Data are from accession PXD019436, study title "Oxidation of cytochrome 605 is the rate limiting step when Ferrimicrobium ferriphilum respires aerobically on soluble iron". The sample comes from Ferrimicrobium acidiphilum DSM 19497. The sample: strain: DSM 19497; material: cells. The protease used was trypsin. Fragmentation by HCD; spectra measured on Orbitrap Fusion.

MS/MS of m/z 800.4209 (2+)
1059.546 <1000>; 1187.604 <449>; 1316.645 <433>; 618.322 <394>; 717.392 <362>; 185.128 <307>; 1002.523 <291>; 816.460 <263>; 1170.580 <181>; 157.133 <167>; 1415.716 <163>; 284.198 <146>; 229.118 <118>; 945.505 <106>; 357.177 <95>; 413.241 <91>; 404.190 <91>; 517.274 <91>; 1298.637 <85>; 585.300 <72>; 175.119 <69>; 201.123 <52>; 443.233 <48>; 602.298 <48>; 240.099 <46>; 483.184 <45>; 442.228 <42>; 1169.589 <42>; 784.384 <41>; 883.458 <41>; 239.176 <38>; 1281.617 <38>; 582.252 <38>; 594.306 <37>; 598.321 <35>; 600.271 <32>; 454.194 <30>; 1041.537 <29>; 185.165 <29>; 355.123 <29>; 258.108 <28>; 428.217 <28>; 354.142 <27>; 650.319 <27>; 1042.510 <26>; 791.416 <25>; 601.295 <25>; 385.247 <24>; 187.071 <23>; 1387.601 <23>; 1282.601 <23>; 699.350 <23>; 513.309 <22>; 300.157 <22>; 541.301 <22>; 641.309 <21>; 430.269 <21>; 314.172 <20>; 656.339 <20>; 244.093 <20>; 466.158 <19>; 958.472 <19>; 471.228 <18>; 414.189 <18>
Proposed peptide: AIVEQGGEVVTLNDR
Certainty: 99%
Modifications: none
Chemical formula: C67H114N20O25
Theoretical neutral mass: 1598.8264 Da
Mass error: +0.5 ppm
Backbone bonds with an ion: 12 of 14
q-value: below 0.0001
Neutral mass: 1598.827 Da
Order not fixed by the main ion series: A1-I2, N13-D14
Matched peaks: y10 at 1059.546 | y11 at 1187.604 | y12 at 1316.645 | y5 at 618.322 | y6 at 717.392 | b2 at 185.128 | y9 at 1002.523 | y7 at 816.460 | y11-NH3 at 1170.580 | a2 at 157.133 | y13 at 1415.716 | b3 at 284.198 | int VE at 229.118 | y8 at 945.505 | int VEQ at 357.177 | b4 at 413.241 | y3 at 404.190 | y4 at 517.274 | y12-H2O at 1298.637 | y11-H2O^2 at 585.300 | y1 at 175.119 | int VT at 201.123 | int EQ-H2O at 240.099 | y11-H2O at 1169.589 | b8 at 784.384 | b9 at 883.458 | y11^2 at 594.306 | b6 at 598.321 | y10-H2O at 1041.537 | int EQ at 258.108 | y12-NH3^2 at 650.319 | y10-NH3 at 1042.510 | prec-H2O^2 at 791.416 | y5-NH3 at 601.295 | a4 at 385.247 | int GE at 187.071 | y13-H2O^2 at 699.350 | b5 at 541.301 | int GGE at 244.093